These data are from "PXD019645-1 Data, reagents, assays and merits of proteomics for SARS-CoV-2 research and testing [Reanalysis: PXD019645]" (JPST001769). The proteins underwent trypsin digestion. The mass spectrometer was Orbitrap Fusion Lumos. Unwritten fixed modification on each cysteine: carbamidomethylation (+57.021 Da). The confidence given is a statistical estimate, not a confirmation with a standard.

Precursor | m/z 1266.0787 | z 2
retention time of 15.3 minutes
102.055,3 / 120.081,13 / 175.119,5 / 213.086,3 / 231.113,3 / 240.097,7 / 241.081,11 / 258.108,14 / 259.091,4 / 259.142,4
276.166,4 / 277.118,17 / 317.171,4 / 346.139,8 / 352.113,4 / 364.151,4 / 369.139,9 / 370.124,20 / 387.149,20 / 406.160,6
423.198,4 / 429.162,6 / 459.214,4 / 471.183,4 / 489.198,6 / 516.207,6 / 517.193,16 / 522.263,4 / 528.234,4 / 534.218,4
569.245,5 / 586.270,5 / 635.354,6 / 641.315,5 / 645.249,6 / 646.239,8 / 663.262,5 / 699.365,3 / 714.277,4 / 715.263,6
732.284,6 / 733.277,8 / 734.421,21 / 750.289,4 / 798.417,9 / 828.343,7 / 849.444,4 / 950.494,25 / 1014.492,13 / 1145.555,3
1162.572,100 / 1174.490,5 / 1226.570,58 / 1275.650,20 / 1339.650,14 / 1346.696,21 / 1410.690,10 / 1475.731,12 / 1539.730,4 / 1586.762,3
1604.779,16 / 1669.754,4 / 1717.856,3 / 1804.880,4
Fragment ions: 175.119 is y1 +R, 276.166 is y2 +T, 423.198 is y3 +M[Oxidation], 586.270 is y4 +Y, 798.417 is y6 +VL, 1014.492 is y8 +TD, 1226.570 is y10 +PD, 1339.650 is y11 +L, 1410.690 is y12 +A, 1539.730 is y13 +E, 258.108 is b2 +QE, 387.149 is b3 +E, 534.218 is b4 +F, 663.262 is b5 +E, 750.289 is b6 +S, 259.142 is y2-NH3, 522.263 is y4-CH4SO, 635.354 is y5-CH4SO, 734.421 is y6-CH4SO, 849.444 is y7-CH4SO, 950.494 is y8-CH4SO, 1162.572 is y10-CH4SO, 1275.650 is y11-CH4SO, 1346.696 is y12-CH4SO, 1475.731 is y13-CH4SO, 1604.779 is y14-CH4SO, 1717.856 is y15-CH4SO, 1804.880 is y16-CH4SO, 240.097 is b2-H2O, 241.081 is b2-NH3, 369.139 is b3-H2O, 370.124 is b3-NH3, 516.207 is b4-H2O, 517.193 is b4-NH3, 645.249 is b5-H2O, 646.239 is b5-NH3, 732.284 is b6-H2O, 1174.490 is b10-H2O, 213.086 is internal PD, 259.091 is internal EE, 277.118 is internal EF, 346.139 is internal FES-H2O, 364.151 is internal FES, 406.160 is internal EEF, 429.162 is internal PDTD, 641.315 is internal PDTDVL, 102.055 is imm(E), 120.081 is imm(F)
Leading candidate: QEEFESIEEALPDTDVLYM[Oxidation]TR (0.99)
Molecular formula: C109H167N25O42S | Precursor error: +0.3 ppm | Intensity explained: 89% | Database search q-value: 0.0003